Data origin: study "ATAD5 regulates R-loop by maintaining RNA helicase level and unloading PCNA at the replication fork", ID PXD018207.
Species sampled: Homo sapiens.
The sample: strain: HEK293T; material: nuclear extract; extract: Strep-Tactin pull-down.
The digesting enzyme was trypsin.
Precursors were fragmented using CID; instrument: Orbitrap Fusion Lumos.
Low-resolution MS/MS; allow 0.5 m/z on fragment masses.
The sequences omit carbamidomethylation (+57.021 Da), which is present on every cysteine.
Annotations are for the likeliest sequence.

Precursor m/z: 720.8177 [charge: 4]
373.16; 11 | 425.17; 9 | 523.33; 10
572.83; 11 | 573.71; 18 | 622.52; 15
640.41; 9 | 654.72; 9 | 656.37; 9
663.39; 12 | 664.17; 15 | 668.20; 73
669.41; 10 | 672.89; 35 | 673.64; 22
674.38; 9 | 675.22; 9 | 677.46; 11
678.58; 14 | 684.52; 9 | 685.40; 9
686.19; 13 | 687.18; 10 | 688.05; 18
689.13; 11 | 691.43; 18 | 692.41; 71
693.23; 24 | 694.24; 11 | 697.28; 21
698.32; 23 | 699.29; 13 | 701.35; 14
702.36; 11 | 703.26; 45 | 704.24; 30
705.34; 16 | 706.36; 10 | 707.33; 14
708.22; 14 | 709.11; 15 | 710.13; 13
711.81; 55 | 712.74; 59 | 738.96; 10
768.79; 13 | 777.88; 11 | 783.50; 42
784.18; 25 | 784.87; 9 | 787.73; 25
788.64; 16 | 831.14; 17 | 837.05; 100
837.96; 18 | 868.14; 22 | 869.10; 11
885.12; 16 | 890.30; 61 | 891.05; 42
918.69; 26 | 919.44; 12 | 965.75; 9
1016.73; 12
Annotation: 672.89 -> y11++; 868.14 -> y14++ +CQ(+0.98)T; 918.69 -> y15++ +T; 1016.73 -> y17++ +PV; 783.50 -> y19+++ +CR; 837.05 -> y20+++ +C; 890.30 -> y21+++ +C; 373.16 -> b3 +DPC; 425.17 -> b6++ +CCR; 523.33 -> b8++ +PV; 768.79 -> b12++
Best candidate: DPCCCRPVTCQ(+0.98)TTVCRPVTCVPR (very likely)
PTMs: deamidation on Q11
Molecular formula: C113H190N38O38S6
Calculated mass: 2879.2428 Da
Precursor error: -0.4 ppm
Backbone bonds with an ion: 7 of 22
Measured neutral mass: 2879.242 Da
Residues the ladder does not order: D1-P2, C5-R6, P7-V8, C10-T12, T13-R23